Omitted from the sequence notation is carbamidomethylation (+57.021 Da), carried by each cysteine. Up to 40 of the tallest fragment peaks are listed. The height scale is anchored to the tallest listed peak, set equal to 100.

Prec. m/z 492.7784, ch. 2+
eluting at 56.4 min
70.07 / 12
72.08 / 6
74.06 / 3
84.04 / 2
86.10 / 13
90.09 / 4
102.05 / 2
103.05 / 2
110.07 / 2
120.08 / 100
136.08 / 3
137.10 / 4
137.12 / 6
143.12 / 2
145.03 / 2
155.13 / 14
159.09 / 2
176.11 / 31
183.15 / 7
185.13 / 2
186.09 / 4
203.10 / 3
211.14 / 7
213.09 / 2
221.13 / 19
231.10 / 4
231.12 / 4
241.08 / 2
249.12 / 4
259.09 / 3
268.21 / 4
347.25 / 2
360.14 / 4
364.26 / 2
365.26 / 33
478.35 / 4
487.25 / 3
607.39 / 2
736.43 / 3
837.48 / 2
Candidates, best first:
* FTEEIPLK(+8.01) (0.99)
Mods: a heavy SILAC label on K8; Elemental formula: C40[13C]6H73N7[15N]2O14; Precursor mass error: +0.4 ppm; From protein: Insulin-like growth factor 2 mRNA-binding protein 3 (IGF2BP3, O00425); Position in protein: 273-280; Neutral mass: 983.542 Da
Fragment assignments:
  70.07 immonium P
  74.06 immonium T
  84.04 immonium E-H2O
  86.10 immonium L/I
  102.05 immonium E
  120.08 immonium F
  137.12 y1-H2O
  155.13 y1
  183.15 internal IP-CO
  203.10 internal TE-CO
  211.14 internal IP
  213.09 internal TE-H2O
  221.13 a2
  231.10 internal TE
  241.08 internal EE-H2O
  249.12 b2
  259.09 internal EE
  268.21 y2
  347.25 y3-H2O
  360.14 internal TEE
  365.26 y3
  478.35 y4
  607.39 y5
  736.43 y6
  837.48 y7

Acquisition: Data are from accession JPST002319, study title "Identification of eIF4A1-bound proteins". The sample was taken from Homo sapiens. Proteolysis was carried out with trypsin. Instrument for these spectra: Q Exactive.